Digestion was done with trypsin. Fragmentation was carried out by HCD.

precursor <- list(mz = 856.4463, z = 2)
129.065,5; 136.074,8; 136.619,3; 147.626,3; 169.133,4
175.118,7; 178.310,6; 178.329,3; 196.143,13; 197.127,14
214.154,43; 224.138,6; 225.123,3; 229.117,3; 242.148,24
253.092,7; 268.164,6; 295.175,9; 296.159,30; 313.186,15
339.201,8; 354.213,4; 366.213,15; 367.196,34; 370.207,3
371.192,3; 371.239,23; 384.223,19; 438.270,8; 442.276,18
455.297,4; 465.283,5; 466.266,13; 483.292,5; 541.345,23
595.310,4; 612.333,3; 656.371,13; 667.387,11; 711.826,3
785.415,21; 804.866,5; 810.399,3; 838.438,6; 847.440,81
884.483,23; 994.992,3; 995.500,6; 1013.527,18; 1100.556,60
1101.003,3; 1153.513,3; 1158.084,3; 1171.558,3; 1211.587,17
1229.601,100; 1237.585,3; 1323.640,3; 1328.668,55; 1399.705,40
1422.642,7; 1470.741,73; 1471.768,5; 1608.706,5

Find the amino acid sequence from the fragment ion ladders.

Charge 2+ and m/z 856.4463 put the neutral mass of the precursor at 1710.878 Da.

y series from the C-terminal end, starting value H2O + H+ (19.018):
y1 175.118: +156.100 = R
y3 371.239: +196.121 = possibly P + V (order not shown)
y4 442.276: +71.037 = A
y5 541.345: +99.069 = V
y6 656.371: +115.026 = D
y7 785.415: +129.044 = E
y8 884.483: +99.068 = V
y9 1013.527: +129.044 = E
y10 1100.556: +87.029 = S
y11 1229.601: +129.045 = E
y12 1328.668: +99.067 = V
y13 1399.705: +71.037 = A
y14 1470.741: +71.036 = A
Intact peptide (MH+) less the final y ion: 241.14 = possibly L/I + Q (order not shown)

b series read N-terminus first; origin at a proton (1.007):
b2 242.148: +241.141 = possibly L/I + Q (order not shown)
b3 313.186: +71.038 = A
b4 384.223: +71.037 = A
b5 483.292: +99.069 = V
b6 612.333: +129.041 = E
b ion 1171.558: +559.225 = a gap, left open

Result: [241.141 Da]AAVESEVEDVA[196.121 Da]R, incomplete where a mass is shown.

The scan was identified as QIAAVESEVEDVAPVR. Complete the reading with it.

241.141: QI, 241.143 by calculation
196.121: PV, 196.121 by calculation
Whole peptide: calculated 1710.879 Da, measured 1710.878.

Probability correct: 0.99
Marked peaks: internal PV-CO = 169.133 | y1+ = 175.118 | internal PV = 197.127 | a2+ = 214.154 | b2-H2O+ = 224.138 | b2-NH3+ = 225.123 | internal VE = 229.117 | b2+ = 242.148 | internal VAP = 268.164 | b3-H2O+ = 295.175 | b3-NH3+ = 296.159 | b3+ = 313.186 | y3-NH3+ = 354.213 | b4-H2O+ = 366.213 | b4-NH3+ = 367.196 | internal AAVE = 371.192 | y3+ = 371.239 | b4+ = 384.223 | y4+ = 442.276 | a5+ = 455.297 | b5-H2O+ = 465.283 | b5-NH3+ = 466.266 | b5+ = 483.292 | y5+ = 541.345 | b6-NH3+ = 595.310 | b6+ = 612.333 | y6+ = 656.371 | y7+ = 785.415 | b8-H2O+ = 810.399 | p-H2O++ = 847.440 | y8+ = 884.483 | y9+ = 1013.527 | y10+ = 1100.556 | b11+ = 1171.558 | y11-H2O+ = 1211.587 | y11+ = 1229.601 | b13-H2O+ = 1323.640 | y12+ = 1328.668 | y13+ = 1399.705 | y14+ = 1470.741